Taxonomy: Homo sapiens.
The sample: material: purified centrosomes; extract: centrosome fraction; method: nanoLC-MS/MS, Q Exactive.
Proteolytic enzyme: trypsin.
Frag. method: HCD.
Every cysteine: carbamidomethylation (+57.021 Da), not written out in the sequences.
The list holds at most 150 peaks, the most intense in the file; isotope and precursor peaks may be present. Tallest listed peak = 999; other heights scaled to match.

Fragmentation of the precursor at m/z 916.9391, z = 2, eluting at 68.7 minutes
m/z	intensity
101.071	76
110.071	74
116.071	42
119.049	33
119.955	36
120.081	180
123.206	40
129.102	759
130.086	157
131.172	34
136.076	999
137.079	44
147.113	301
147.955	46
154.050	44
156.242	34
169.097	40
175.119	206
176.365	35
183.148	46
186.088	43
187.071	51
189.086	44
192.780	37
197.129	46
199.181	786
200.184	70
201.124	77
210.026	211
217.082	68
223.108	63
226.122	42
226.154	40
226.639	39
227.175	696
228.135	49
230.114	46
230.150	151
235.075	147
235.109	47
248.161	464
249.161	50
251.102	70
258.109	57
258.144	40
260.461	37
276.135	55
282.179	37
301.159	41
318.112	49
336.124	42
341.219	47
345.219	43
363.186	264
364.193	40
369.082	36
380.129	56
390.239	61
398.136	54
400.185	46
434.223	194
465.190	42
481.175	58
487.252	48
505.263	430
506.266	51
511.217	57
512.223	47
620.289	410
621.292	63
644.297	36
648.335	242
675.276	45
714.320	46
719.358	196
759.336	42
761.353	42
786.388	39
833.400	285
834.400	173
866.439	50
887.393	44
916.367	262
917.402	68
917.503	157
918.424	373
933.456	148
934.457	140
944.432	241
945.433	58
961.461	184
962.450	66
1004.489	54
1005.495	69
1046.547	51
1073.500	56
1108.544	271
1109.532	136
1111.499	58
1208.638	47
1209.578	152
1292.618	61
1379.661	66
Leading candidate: LLYSM[+15.9949]TFQNVDAADTK
Certainty: 0.99
Modifications: oxidation on M5
Elemental formula: C80H125N19O28S
Precursor error: -1.4 ppm
Share of listed intensity explained: 65%
Bonds covered: 12 of 15
Taxon: Homo sapiens
Residues whose order the peaks leave open: S4-M5, T6-F7
Fragment assignments: immonium Q at 101.07; immonium F at 120.08; y_1-H2O at 129.10; y_1-NH3 at 130.09; immonium Y at 136.08; immonium Y 13C at 137.08; y_1 at 147.11; DA internal at 187.07; DT-CO internal at 189.09; a_2 at 199.18; a_2 13C at 200.18; DT internal at 217.08; YS-CO internal at 223.11; b_2 at 227.18; y_2-H2O at 230.15; SM[+15.9949] internal at 235.08; y_2 at 248.16; YS internal at 251.10; DAA internal at 258.11; FQ internal at 276.14; SM[+15.9949]T-H2O internal at 318.11; SM[+15.9949]T internal at 336.12; y_3 at 363.19; y_3 13C at 364.19; YSM[+15.9949]-H2O internal at 380.13; b_3 at 390.24; YSM[+15.9949] internal at 398.14; NVDA internal at 400.19; y_4 at 434.22; y_5-H2O at 487.25; y_5 at 505.26; y_5 13C at 506.27; y_6 at 620.29; y_6 13C at 621.29; y_7 at 719.36; y_8 at 833.40; y_8 13C at 834.40; y_9-NH3 at 944.43; y_9-NH3 13C at 945.43; y_9 at 961.46; y_11 at 1209.58; y_12-CH4SO at 1292.62